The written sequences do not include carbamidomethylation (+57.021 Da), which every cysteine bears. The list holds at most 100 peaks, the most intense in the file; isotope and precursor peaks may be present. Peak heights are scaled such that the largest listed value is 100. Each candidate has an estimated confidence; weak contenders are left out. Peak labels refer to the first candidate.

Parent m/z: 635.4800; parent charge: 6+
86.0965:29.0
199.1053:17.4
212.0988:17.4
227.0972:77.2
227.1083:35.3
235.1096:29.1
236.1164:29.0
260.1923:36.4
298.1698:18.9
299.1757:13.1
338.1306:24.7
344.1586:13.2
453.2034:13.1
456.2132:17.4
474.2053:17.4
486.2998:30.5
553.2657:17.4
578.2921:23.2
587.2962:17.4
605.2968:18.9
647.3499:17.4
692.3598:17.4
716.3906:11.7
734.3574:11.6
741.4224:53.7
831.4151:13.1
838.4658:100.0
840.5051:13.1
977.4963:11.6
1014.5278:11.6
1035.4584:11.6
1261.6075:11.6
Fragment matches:
mz,ion
260.1923,y2
486.2998,y4
741.4224,y7
838.4658,y8
605.2968,b5
474.2053,b4-H2O
587.2962,b5-H2O
235.1096,a2
453.2034,int. PEPE
86.0965,Imm-L/I
Top candidate: DFQTLENWMLQTLNEEPVTPEPEVEPPSAPELK
Certainty: about even, 60%
Next best: none close

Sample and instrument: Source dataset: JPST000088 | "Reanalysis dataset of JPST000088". Biological source: Homo sapiens. Digestion protease: trypsin. Run on TripleTOF 5600.